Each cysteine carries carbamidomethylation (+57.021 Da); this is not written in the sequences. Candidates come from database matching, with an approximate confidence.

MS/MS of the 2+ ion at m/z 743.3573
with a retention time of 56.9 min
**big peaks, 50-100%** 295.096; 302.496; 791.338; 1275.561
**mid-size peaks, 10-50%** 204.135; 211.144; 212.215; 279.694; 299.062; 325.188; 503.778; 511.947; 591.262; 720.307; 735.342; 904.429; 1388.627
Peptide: PLNEQIAEAEEDK [99%]
PTMs: none | Formula: C62H100N16O26 | Theoretical neutral mass: 1484.6995 Da | Mass error: +0.4 ppm | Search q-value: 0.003 | From protein: Secretogranin-3 (SCG3, Q8WXD2) | Protein's organism: Homo sapiens | Neutral mass: 1484.700 Da | Residues whose order the peaks leave open: E4-Q5, A9-K13
Peak labels:
mz,ion
591.262,y5
720.307,y6
791.338,y7
904.429,y8
1275.561,y11
1388.627,y12
211.144,b2
325.188,b3

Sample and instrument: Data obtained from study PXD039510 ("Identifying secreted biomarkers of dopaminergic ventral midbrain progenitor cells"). The material is from Homo sapiens. Conditions of this sample: method: label-free LC-MS/MS, Q Exactive HF-X. Enzyme: trypsin. Fragmentation used: HCD.